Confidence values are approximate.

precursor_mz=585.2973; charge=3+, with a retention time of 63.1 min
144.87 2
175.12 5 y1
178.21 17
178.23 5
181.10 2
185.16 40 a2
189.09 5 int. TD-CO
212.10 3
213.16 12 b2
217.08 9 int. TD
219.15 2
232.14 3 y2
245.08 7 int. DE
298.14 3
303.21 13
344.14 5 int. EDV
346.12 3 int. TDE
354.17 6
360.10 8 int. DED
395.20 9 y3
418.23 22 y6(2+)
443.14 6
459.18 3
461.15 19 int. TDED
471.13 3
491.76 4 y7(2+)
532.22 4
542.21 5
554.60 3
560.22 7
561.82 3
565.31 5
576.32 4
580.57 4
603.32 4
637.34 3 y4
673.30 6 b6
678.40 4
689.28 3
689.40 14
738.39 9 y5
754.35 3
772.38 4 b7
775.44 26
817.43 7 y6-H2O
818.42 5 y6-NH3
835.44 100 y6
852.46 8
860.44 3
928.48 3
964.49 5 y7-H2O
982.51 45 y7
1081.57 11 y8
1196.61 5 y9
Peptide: LVTDEDVFPTK(+114.04)YGR
P(correct): 99%
Precursor error: +1.0 ppm
Matched intensity: 67%
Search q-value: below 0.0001
Protein: MOB kinase activator 2 (MOB2, Q70IA6)
Protein's organism: Homo sapiens
Neutral mass: 1752.870 Da
Stretches of unproven order: L1-V2, T3-E5

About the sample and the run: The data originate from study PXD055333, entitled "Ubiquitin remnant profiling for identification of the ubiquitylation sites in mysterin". Material from Homo sapiens was analysed. Conditions of this sample: strain: HEK293T; material: cells; genotype: mysterin ATPase mutant (K2426A/K2775A) overexpression; extract: K-ε-GG ubiquitin remnant peptide enrichment. Digestion enzyme: trypsin. The spectra come from Orbitrap Fusion Lumos, and fragmentation was by HCD.